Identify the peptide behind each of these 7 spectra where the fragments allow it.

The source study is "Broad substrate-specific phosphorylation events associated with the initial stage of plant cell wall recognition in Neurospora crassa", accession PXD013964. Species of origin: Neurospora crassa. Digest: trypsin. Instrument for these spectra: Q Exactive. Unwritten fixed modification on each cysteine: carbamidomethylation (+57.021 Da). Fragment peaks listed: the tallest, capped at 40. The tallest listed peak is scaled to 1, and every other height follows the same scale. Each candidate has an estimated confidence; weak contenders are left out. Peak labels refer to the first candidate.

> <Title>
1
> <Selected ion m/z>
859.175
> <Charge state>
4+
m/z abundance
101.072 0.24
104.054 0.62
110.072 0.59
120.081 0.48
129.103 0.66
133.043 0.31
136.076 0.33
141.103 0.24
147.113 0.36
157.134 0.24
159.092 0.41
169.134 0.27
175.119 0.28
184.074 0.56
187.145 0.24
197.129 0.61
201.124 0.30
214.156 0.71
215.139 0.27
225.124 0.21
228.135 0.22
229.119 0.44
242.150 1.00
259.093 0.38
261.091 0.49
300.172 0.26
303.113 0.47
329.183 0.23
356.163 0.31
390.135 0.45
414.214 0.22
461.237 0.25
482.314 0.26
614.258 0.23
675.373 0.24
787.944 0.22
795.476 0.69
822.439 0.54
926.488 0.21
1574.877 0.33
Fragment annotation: 147.11 y1 +K, 461.24 y4 +DQA, 675.37 y6 +TL, 822.44 y7 +F, 1574.88 y14, 787.94 y14^2, 242.15 b2 +QL, 129.10 y1-H2O, 201.12 y2-NH3, 329.18 y3-NH3, 225.12 b2-NH3, 356.16 b3-NH3, 614.26 b5-NH3, 101.07 a1, 214.16 a2, 169.13 int PV-CO, 187.15 int TI-CO, 197.13 int PV, 215.14 int TI, 229.12 int DI, 259.09 int EE, 261.09 int ME, 303.11 int CAA, 390.14 int MEE, 104.05 immonium M, 110.07 immonium H, 120.08 immonium F, 133.04 immonium C(cam)
Best candidate: QLMEEMCAAIEANDIHPVVDKTIFTLDQAK selected as M+3
ID confidence: possible

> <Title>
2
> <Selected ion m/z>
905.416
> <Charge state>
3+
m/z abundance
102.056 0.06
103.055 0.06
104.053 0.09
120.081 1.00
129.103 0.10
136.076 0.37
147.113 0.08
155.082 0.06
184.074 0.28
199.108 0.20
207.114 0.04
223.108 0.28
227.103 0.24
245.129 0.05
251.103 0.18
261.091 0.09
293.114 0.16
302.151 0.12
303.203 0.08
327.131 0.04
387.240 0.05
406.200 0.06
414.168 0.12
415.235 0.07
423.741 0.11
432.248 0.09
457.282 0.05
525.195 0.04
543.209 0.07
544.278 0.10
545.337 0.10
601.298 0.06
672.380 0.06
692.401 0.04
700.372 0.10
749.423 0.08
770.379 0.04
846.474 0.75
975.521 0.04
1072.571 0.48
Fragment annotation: 147.11 y1 +K, 303.20 y3 +GV, 432.25 y4 +E, 545.34 y5 +L, 692.40 y6 +F, 749.42 y7 +G, 846.47 y8 +P, 423.74 y8^2, 975.52 y9 +E, 1072.57 y10 +P, 251.10 b2 +SY, 414.17 b3 +Y, 543.21 b4 +E, 129.10 y1-H2O, 525.20 b4-H2O, 223.11 a2, 155.08 int PG, 199.11 int PE-CO, 227.10 int PE, 245.13 int FP, 261.09 int EM, 293.11 int YE, 302.15 int PGF, 406.20 int YEL, 415.24 int PGFL, 544.28 int PGFLE, 601.30 int PGFLEG, 102.06 immonium E, 104.05 immonium M, 120.08 immonium F, 136.08 immonium Y
Best candidate: SYYELGASEMEFSFPEPGFLEGVK selected as M+1
ID confidence: confident

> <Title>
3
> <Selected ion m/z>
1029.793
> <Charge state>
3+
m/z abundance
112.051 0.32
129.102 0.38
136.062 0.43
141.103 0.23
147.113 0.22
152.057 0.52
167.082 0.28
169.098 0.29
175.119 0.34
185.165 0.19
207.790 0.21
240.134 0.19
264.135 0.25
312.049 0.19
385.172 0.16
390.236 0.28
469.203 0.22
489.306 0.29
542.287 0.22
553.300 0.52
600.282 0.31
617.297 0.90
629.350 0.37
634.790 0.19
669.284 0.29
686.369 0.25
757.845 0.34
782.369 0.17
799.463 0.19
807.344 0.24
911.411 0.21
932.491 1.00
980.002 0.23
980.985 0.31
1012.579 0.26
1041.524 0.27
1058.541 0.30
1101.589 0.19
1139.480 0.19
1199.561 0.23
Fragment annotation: 147.11 y1 +K, 617.30 y5, 1199.56 y11, 600.28 y11^2, 129.10 y1-H2O, 553.30 y5-CH4SO, 634.79 y12-H3PO4^2, 185.17 a2
Best candidate: VIPAAGGDAEIEPSEAPDS[+79.9663]PPATSEPPM[+15.9949]EK selected as M+2
ID confidence: unlikely

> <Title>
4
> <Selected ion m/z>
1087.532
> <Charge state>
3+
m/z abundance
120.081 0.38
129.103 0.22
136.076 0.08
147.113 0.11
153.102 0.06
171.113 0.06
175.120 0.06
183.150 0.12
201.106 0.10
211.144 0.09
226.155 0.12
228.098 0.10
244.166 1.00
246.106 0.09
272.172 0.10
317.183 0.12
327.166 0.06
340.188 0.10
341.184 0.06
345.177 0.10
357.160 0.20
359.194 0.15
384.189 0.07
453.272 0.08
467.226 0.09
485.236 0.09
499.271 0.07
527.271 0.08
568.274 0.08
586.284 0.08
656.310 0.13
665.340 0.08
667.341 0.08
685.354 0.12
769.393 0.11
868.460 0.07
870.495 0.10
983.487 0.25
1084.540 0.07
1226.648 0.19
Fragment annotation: 147.11 y1 +K, 244.17 y2 +P, 359.19 y3 +D, 870.50 y8, 1226.65 y11 +PMQ, 246.11 b3 +TSG, 345.18 b4 +V, 129.10 y1-H2O, 226.16 y2-H2O, 341.18 y3-H2O, 228.10 b3-H2O, 327.17 b4-H2O, 384.19 b5-H2O, 485.24 b6-H2O, 586.28 b7-H2O, 685.35 b8-H2O, 317.18 a4, 171.11 int GL, 357.16 int PMQ, 656.31 int PMQGLE, 120.08 immonium F
Best candidate: TSGVGTTVGSATAGTVSSLAFT[+79.9663]PMQGLELVDPK selected as M+1
ID confidence: unlikely
Close rivals: TSGVGTTVGS[+79.9663]ATAGTVSSLAFTPMQGLELVDPK selected as M+1 - unlikely; TSGVGTTVGSAT[+79.9663]AGTVSSLAFTPMQGLELVDPK selected as M+1 - unlikely; TSGVGTTVGSATAGTVSS[+79.9663]LAFTPMQGLELVDPK selected as M+1 - unlikely
These differ only in where the modification sits.

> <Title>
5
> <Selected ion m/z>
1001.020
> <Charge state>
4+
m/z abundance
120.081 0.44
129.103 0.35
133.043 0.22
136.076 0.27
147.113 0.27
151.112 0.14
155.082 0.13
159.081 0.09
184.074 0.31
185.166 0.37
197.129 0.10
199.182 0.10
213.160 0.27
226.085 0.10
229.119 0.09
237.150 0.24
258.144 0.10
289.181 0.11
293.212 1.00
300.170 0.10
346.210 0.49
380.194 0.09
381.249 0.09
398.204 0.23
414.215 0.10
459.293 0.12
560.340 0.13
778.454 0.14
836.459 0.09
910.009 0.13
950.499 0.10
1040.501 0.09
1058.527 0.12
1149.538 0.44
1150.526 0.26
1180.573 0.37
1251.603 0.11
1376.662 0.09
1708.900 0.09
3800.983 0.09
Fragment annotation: 147.11 y1 +K, 346.21 y3 +AQ, 459.29 y4 +I, 560.34 y5 +T, 836.46 y7 +FE, 950.50 y8 +N, 1180.57 y10 +TE, 1251.60 y11 +A, 213.16 b2 +IV, 1058.53 b10, 129.10 y1-H2O, 258.14 y2-NH3, 1040.50 b10-H2O, 185.17 a2, 381.25 int PGLL, 398.20 int PATQ, 120.08 immonium F, 133.04 immonium C(cam)
Best candidate: IVESMTPATQPGLLGVCLSGAGPTILALATENFETIAQK selected as M+2
ID confidence: probable

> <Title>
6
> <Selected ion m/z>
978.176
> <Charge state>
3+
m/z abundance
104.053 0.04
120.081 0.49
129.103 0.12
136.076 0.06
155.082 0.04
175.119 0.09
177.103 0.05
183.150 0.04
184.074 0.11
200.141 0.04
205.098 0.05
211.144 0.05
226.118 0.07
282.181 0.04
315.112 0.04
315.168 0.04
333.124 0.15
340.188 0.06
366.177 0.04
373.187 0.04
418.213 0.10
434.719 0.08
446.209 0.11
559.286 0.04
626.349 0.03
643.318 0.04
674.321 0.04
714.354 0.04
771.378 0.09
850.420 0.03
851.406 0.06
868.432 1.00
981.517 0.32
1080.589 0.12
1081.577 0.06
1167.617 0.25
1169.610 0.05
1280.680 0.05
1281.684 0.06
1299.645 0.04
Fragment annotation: 175.12 y1 +R, 643.32 y5, 714.35 y6 +A, 771.38 y7 +G, 868.43 y8 +P, 434.72 y8^2, 981.52 y9 +L, 1080.59 y10 +V, 1167.62 y11 +S, 1280.68 y12 +I, 333.12 b3 +MSN, 446.21 b4 +I, 559.29 b5 +L, 674.32 b6 +D, 1299.65 b12, 850.42 y8-H2O, 851.41 y8-NH3, 315.11 b3-H2O, 418.21 a4, 155.08 int PG, 177.10 int FG-CO, 183.15 int PL-CO, 205.10 int FG, 211.14 int PL, 226.12 int PGA, 315.17 int SNI, 340.19 int PLE, 373.19 int PGAF, 104.05 immonium M, 120.08 immonium F, 136.08 immonium Y, 1281.68 y12 iso1
Best candidate: MSNILDKPLESAFGFISVLPGAFSAYR selected as M+2
ID confidence: confident

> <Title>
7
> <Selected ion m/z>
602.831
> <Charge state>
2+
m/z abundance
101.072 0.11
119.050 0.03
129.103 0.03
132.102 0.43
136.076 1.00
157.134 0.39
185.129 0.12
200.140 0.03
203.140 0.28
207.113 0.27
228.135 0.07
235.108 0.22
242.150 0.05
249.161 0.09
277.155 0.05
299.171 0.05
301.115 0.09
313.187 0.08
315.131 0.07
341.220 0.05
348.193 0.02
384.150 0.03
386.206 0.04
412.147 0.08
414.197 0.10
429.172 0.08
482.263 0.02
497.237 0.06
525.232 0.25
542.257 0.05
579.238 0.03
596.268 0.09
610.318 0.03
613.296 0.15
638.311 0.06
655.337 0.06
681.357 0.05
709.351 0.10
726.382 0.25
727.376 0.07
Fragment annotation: 132.10 y1 +L, 203.14 y2 +A, 185.13 b2 +AI, 313.19 b3 +Q, 613.30 b6 +GEN, 726.38 b7 +I, 348.19 y3-H2O, 596.27 b6-NH3, 709.35 b7-NH3, 157.13 a2, 200.14 int NI-CO, 207.11 int YA-CO, 228.14 int NI, 235.11 int YA, 242.15 int IQ, 249.16 int IY-CO, 277.16 int IY, 299.17 int IQG, 301.12 int GEN, 315.13 int QGE, 341.22 int NII, 414.20 int GENI, 429.17 int QGEN, 101.07 immonium Q, 136.08 immonium Y
Best candidate: AIQGENIIYAL
ID confidence: confident